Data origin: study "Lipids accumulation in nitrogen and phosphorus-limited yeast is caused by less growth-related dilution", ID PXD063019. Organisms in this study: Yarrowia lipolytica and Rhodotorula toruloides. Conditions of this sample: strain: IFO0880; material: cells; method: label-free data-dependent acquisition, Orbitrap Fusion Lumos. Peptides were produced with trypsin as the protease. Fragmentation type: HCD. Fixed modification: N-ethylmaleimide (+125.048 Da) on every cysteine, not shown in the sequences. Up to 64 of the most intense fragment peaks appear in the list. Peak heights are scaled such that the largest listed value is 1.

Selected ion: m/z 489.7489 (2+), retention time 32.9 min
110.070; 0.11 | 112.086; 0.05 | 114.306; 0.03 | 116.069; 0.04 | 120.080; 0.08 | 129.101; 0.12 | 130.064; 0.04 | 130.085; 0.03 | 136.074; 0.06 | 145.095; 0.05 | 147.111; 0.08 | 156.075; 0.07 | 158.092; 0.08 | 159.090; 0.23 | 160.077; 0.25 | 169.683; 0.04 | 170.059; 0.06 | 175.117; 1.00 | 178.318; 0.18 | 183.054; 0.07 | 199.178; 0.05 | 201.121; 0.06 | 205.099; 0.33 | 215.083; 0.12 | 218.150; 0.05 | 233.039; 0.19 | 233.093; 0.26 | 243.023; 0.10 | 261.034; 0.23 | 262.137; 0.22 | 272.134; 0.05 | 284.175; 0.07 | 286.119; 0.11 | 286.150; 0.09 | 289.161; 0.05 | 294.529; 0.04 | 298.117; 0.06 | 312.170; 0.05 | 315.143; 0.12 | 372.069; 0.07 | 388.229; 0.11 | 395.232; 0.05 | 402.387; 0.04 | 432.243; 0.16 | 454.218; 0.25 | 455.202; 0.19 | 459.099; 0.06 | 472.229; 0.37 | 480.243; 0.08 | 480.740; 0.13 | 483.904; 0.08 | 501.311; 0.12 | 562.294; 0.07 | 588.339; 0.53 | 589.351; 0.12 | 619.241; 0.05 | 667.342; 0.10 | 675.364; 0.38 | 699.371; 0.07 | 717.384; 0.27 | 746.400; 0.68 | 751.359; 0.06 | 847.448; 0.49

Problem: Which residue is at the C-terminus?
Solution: It is lysine (K).

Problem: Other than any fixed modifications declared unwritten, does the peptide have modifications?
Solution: Modifications to report: none.

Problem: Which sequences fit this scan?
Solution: MTASGVGLDK
P(correct): 0.99
Could also be: none

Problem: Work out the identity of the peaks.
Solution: 746.400 [y8]; 588.339 [y6]; 847.448 [y9]; 675.364 [y7]; 205.099 [a2]; 233.093 [b2]; 262.137 [y2]; 432.243 [y4]; 480.740 [parent-H2O++]; 215.083 [b2-H2O]; 129.101 [y1-H2O]; 286.119 [b3-H2O]; 147.111 [y1]; 130.085 [y1-NH3]

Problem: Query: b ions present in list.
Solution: b2.

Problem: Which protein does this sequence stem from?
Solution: aspartate kinase (FGENESH: predicted gene_6.162, A0A0K3CCC1, Rhodotorula toruloides), residues 121 to 130.

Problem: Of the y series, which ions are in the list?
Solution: y1, y2, y4, y6, y7, y8 and y9.